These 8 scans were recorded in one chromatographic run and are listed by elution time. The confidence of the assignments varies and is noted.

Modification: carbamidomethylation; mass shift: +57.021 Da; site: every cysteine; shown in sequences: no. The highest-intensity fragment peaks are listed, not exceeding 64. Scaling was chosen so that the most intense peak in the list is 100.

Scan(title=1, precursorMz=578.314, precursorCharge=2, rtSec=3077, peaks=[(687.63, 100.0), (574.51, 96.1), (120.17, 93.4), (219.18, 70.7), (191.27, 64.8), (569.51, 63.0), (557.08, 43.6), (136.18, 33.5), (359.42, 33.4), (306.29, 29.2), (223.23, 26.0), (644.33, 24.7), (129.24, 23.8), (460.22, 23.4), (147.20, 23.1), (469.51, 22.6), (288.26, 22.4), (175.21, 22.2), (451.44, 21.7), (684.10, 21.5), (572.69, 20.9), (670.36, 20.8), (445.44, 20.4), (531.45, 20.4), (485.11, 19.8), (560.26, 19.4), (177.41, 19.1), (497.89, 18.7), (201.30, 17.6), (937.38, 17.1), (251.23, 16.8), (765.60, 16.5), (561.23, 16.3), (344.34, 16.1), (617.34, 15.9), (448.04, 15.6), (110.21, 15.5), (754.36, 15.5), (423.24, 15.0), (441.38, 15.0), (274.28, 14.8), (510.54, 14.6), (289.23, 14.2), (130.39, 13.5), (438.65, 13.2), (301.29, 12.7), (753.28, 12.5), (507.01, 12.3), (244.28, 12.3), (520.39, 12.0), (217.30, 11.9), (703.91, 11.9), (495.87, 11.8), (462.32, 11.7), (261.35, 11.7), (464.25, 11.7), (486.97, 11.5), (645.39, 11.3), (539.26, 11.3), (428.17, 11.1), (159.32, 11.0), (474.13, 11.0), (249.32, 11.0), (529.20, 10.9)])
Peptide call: FASYIEK(carb)VR - fairly confident, 90%
From protein: Glial fibrillary acidic protein (Gfap, P03995)
Position in protein: 77-85
Marked peaks: 136.18 is imm(Y), 175.21 is y1, 191.27 is a2, 201.30 is b2-H2O, 219.18 is b2, 274.28 is y2, 288.26 is b3-H2O, 306.29 is b3, 344.34 is y5^2, 445.44 is y3, 469.51 is y7^2 or b4, 569.51 is precursor-H2O^2, 574.51 is y4, 687.63 is y5

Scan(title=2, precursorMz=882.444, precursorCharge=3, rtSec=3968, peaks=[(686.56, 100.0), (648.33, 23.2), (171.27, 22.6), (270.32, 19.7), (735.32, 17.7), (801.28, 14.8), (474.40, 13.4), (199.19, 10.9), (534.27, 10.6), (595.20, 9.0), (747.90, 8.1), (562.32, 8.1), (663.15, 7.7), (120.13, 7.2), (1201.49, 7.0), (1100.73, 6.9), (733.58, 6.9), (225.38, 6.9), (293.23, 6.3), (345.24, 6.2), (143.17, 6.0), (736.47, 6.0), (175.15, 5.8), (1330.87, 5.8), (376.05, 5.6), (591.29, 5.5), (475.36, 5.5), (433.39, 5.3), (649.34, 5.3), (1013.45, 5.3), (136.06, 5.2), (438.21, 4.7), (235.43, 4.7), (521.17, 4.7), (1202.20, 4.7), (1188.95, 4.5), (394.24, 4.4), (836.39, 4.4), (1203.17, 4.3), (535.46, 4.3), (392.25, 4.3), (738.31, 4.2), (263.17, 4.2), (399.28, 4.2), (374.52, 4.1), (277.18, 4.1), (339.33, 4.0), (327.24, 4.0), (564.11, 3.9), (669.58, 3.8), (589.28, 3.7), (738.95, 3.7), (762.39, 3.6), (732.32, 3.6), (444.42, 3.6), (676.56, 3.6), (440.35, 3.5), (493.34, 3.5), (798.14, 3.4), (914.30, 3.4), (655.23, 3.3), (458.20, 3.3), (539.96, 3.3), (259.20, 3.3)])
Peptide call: VVAGVLHLGNIDFEEAGSTSGGCNLK picked at isotope +1 - fairly confident, 85%
From protein: Unconventional myosin-VI (Myo6, Q64331)
Position in protein: 340-365
Marked peaks: 120.13 is imm(F), 171.27 is a2, 199.19 is b2, 270.32 is b3 or b6^2, 327.24 is b4, 534.27 is y4, 535.46 is y4 iso1, 591.29 is y5, 595.20 is b12^2, 648.33 is y6, 649.34 is y6 iso1, 655.23 is y13^2, 676.56 is b7, 735.32 is y7, 736.47 is y7 iso1, 836.39 is y8

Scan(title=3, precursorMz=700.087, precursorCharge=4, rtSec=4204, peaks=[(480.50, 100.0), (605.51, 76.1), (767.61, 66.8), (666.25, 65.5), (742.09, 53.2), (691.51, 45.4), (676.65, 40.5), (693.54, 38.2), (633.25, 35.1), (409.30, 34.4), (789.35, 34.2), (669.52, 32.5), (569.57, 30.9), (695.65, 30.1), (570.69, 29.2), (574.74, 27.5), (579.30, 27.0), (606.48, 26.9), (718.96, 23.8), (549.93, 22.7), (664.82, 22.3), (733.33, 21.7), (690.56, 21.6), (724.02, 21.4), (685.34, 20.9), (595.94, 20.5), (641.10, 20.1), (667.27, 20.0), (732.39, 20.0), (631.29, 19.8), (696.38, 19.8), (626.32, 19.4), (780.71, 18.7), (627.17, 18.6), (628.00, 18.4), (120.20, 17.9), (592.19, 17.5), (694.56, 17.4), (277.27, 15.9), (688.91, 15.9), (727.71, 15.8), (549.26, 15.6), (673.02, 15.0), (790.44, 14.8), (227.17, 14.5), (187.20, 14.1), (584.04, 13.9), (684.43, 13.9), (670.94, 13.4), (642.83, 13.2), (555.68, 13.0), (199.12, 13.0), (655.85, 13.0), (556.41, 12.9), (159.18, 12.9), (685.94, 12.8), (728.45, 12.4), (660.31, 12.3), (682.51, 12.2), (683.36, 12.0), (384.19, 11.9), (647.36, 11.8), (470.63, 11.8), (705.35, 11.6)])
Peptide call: none found

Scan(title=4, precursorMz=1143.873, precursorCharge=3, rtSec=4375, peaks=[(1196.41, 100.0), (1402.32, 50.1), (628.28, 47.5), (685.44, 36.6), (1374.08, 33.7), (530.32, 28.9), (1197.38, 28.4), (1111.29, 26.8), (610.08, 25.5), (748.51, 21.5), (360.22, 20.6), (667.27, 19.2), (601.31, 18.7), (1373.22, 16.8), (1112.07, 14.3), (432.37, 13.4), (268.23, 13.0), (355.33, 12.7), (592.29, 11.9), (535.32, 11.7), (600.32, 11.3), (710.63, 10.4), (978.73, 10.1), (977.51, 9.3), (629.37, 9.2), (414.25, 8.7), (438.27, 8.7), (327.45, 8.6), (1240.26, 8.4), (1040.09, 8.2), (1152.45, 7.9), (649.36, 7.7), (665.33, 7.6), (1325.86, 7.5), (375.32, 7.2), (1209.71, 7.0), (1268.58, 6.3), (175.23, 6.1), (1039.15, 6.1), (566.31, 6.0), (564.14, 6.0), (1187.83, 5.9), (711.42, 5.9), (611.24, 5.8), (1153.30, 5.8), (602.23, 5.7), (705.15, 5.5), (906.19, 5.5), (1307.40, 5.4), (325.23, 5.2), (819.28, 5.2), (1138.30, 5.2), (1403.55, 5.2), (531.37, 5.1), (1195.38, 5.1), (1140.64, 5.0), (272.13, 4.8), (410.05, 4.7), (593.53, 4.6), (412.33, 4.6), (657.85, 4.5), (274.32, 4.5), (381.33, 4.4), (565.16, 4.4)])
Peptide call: SGETGPVGPP(ox)GSP(ox)GPP(ox)GP(ox)PGP(ox)PGPGIDMSAFAGLGQR - doubtful, 10%; alternatively SGETGPVGPP(ox)GSP(ox)GP(ox)PGPP(ox)GP(ox)PGPGIDMSAFAGLGQR - doubtful, 10%; alternatively SGETGPVGPP(ox)GSP(ox)GP(ox)PGPPGP(ox)P(ox)GPGIDMSAFAGLGQR - doubtful, 10%; alternatively SGETGPVGPP(ox)GSP(ox)GP(ox)PGP(ox)P(ox)GPPGPGIDMSAFAGLGQR - doubtful, 10%
Marked peaks for the leading candidate: 175.23 is y1, 360.22 is y3, 414.25 is b5-H2O, 432.37 is b5, 530.32 is y5, 531.37 is y5 iso1, 600.32 is a7, 601.31 is y6, 602.23 is y6 iso1, 628.28 is b7, 629.37 is b7 iso1, 667.27 is b8-H2O, 685.44 is b8, 710.63 is y14^2 or b16^2, 748.51 is y7, 819.28 is y8, 977.51 is y20^2 or b22^2, 1111.29 is y23^2, 1196.41 is y25^2, 1209.71 is b14, 1373.22 is y29^2

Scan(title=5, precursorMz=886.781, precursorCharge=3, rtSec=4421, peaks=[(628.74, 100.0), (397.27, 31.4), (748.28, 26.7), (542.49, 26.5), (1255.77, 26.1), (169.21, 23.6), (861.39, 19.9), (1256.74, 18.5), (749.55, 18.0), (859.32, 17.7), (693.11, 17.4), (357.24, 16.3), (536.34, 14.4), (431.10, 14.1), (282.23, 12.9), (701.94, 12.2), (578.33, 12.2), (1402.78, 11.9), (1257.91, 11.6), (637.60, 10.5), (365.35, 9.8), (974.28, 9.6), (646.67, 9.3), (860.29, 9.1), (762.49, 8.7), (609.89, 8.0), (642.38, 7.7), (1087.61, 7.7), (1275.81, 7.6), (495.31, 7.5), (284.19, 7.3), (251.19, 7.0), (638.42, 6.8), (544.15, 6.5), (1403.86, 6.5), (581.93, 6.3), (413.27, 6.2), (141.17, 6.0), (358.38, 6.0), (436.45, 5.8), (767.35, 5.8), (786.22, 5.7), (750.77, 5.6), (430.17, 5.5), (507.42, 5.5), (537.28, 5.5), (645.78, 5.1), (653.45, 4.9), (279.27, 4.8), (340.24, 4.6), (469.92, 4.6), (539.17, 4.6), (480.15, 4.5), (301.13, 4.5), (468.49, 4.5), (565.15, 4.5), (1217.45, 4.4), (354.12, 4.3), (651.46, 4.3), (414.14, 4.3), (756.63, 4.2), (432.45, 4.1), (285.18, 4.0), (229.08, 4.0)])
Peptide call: DYTRPDLPSGDGQPALDPAIAAAFAK picked at isotope +1 - fairly confident, 85%
From protein: Polypyrimidine tract-binding protein 2 (Ptbp2, Q91Z31)
Position in protein: 271-296
Marked peaks: 251.19 is a2, 279.27 is b2, 365.35 is y3, 431.10 is b7^2, 436.45 is y4, 507.42 is y5, 536.34 is b4, 537.28 is b4 iso1, 578.33 is y6, 628.74 is y13^2, 701.94 is b13^2, 748.28 is b6, 762.49 is y8, 786.22 is b15^2, 859.32 is y9, 860.29 is y9 iso1, 861.39 is b7, 1087.61 is y11, 1217.45 is b11, 1255.77 is y13, 1256.74 is y13 iso1, 1402.78 is b13, 1403.86 is b13 iso1

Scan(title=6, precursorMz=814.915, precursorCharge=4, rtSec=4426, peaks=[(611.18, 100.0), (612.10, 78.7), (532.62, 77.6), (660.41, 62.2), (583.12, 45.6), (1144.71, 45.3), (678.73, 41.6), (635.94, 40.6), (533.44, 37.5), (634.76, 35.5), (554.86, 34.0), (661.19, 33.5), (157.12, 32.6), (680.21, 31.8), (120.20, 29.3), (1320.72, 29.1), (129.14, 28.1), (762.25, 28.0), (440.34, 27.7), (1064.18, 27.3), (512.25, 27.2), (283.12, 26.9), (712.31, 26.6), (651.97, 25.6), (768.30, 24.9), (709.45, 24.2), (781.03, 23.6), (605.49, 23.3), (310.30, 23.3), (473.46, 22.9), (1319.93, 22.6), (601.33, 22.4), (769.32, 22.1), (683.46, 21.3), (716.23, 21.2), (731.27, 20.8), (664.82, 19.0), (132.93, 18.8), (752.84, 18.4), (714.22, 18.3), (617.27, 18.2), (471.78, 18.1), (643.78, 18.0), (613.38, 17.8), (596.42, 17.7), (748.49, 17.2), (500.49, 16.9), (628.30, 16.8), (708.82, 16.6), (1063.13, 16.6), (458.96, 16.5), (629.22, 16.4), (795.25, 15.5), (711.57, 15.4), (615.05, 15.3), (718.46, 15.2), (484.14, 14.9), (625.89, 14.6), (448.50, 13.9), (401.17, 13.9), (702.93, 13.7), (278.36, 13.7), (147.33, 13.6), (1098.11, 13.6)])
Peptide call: LSYHQHILDIVPPTFSALCPANPTCIYK picked at isotope +1 - leaning, 80%
Marked peaks: 120.20 is imm(F), 129.14 is y1-H2O, 310.30 is y2, 440.34 is b7^2, 448.50 is y7^2, 532.62 is y9^2, 583.12 is y4, 601.33 is a5, 617.27 is b16^3, 660.41 is b11^2, 678.73 is b18^3, 708.82 is b12^2

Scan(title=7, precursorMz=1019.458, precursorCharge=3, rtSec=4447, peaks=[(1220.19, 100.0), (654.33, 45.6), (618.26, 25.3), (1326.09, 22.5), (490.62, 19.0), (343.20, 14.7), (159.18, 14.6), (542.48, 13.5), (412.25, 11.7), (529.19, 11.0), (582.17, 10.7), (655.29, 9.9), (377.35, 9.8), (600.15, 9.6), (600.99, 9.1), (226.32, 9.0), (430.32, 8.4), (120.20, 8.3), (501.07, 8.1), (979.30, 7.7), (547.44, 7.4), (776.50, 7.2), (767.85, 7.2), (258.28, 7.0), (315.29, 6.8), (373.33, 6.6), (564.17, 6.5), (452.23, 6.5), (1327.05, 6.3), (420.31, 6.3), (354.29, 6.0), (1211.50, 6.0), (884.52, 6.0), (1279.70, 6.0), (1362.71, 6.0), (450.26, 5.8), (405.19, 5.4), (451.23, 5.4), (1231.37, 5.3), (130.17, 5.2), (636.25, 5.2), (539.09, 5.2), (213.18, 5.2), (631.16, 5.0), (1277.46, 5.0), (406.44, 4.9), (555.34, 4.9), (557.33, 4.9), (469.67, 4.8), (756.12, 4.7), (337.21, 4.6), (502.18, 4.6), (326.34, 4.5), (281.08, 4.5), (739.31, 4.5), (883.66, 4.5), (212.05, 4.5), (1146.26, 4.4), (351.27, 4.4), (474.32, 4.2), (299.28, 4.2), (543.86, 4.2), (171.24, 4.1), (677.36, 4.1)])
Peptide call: STSGPGMPMN(deam)WPQFEEWNPDLPHTTAK - tentative, 40%; alternatively STSGPGMPMNWPQ(deam)FEEWNPDLPHTTAK - doubtful, 35%; alternatively STSGPGMPMNWPQFEEWN(deam)PDLPHTTAK - doubtful, 5%
From protein: Protein kinase C and casein kinase substrate in neurons protein 1 (Pacsin1, Q61644)
Position in protein: 286-312
Marked peaks for the leading candidate: 120.20 is imm(F), 130.17 is y1-NH3, 159.18 is imm(W), 412.25 is b5-H2O, 420.31 is y4, 430.32 is b5, 490.62 is y9^2, 547.44 is y10^2, 557.33 is y5, 600.15 is b7-H2O, 618.26 is b7, 636.25 is y6-H2O, 654.33 is y6, 655.29 is y6 iso1, 1220.19 is y20^2, 1279.70 is y11, 1362.71 is y23^2

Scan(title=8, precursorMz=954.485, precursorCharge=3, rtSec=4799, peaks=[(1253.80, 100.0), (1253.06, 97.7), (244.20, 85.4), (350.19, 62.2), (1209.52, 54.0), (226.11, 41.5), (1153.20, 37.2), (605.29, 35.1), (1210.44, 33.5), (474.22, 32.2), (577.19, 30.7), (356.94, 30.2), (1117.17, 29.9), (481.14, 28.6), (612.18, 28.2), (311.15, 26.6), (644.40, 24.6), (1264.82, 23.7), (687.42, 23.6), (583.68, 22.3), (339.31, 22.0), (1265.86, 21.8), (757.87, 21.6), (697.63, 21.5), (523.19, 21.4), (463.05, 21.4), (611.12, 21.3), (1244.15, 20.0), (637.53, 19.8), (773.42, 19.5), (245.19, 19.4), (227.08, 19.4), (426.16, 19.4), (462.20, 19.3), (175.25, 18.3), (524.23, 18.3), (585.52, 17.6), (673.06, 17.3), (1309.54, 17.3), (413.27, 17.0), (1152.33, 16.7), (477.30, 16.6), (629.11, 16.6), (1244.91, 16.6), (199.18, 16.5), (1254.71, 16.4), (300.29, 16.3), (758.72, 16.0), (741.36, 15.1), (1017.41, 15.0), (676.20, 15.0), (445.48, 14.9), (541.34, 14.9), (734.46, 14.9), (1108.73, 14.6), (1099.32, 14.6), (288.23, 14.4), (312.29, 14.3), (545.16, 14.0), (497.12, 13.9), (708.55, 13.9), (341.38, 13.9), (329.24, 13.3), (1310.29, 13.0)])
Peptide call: ENISNAQ(deam)ALLEYHLSYLQEVEQLR - tentative, 50%; alternatively ENISNAQALLEYHLSYLQ(deam)EVEQLR - doubtful, 30%; alternatively ENISN(deam)AQALLEYHLSYLQEVEQLR - doubtful, 10%
From protein: FMR1 autosomal homolog 2 (Fxr2, A0A991EKZ2)
Position in protein: 427-450
Marked peaks for the leading candidate: 175.25 is y1, 226.11 is b2-H2O, 244.20 is b2, 288.23 is y2, 329.24 is a3, 426.16 is b4-H2O, 541.34 is b5-NH3, 545.16 is y4, 629.11 is b6, 644.40 is y5, 741.36 is b7-NH3, 757.87 is y12^2, 773.42 is y6, 1017.41 is y16^2, 1117.17 is y18^2, 1209.52 is y20^2, 1253.06 is y21^2, 1264.82 is y10, 1265.86 is y10 iso1

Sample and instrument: Material from Mus musculus was analysed. Recorded for this sample: material: retina; genotype: RhoP23H/WT heterozygous; health: retinitis pigmentosa model (autosomal dominant). The protease here was trypsin. The peptide ions were fragmented by HCD; the mass spectrometer was Orbitrap Fusion Lumos. Fragment m/z values are accurate only to about 0.5.